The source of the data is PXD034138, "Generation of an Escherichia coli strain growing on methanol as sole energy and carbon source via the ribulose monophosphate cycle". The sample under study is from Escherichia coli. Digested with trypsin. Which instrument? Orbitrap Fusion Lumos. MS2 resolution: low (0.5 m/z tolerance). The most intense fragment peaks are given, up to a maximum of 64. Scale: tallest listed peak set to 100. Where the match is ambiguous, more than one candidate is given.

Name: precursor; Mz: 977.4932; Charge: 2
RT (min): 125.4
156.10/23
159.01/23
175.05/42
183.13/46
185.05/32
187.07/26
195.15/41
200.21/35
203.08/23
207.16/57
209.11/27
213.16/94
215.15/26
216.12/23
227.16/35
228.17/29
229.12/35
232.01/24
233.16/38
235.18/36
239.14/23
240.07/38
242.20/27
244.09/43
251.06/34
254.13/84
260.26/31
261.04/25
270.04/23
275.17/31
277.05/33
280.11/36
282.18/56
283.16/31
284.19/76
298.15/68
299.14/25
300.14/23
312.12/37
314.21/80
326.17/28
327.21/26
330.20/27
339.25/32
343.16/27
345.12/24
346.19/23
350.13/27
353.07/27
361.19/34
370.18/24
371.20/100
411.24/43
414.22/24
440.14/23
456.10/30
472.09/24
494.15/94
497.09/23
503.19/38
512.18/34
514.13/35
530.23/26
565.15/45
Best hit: (pyro)-QAVETAKETLYSFDQLK
Est. probability: 90%
PTMs: cyclisation to pyroglutamate on the N-terminus | Formula: C88H136N20O30 | Calculated monoisotopic mass: 1952.9731 Da | Intensity explained: 15% | Backbone bonds with an ion: 6 of 16 | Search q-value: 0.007 | Taxon: Escherichia coli | Precursor neutral mass: 1952.972 Da | Residues the ladder does not order: Q1-A2, A6-F13, D14-Q15, L16-K17
Ions assigned:
156.10/23 = unassigned
159.01/23 = unassigned
175.05/42 = unassigned
183.13/46 = b2
185.05/32 = unassigned
187.07/26 = unassigned
195.15/41 = unassigned
200.21/35 = unassigned
203.08/23 = unassigned
207.16/57 = unassigned
209.11/27 = unassigned
213.16/94 = unassigned
215.15/26 = unassigned
216.12/23 = unassigned
227.16/35 = unassigned
228.17/29 = unassigned
229.12/35 = unassigned
232.01/24 = unassigned
233.16/38 = unassigned
235.18/36 = unassigned
239.14/23 = unassigned
240.07/38 = unassigned
242.20/27 = y2-18
244.09/43 = unassigned
251.06/34 = unassigned
254.13/84 = a3
260.26/31 = y2
261.04/25 = unassigned
270.04/23 = unassigned
275.17/31 = unassigned
277.05/33 = unassigned
280.11/36 = unassigned
282.18/56 = b3
283.16/31 = unassigned
284.19/76 = unassigned
298.15/68 = unassigned
299.14/25 = unassigned
300.14/23 = unassigned
312.12/37 = unassigned
314.21/80 = unassigned
326.17/28 = unassigned
327.21/26 = unassigned
330.20/27 = unassigned
339.25/32 = unassigned
343.16/27 = unassigned
345.12/24 = unassigned
346.19/23 = unassigned
350.13/27 = unassigned
353.07/27 = unassigned
361.19/34 = unassigned
370.18/24 = unassigned
371.20/100 = unassigned
411.24/43 = b4
414.22/24 = unassigned
440.14/23 = unassigned
456.10/30 = unassigned
472.09/24 = unassigned
494.15/94 = unassigned
497.09/23 = unassigned
503.19/38 = y4
512.18/34 = b5
514.13/35 = unassigned
530.23/26 = unassigned
565.15/45 = unassigned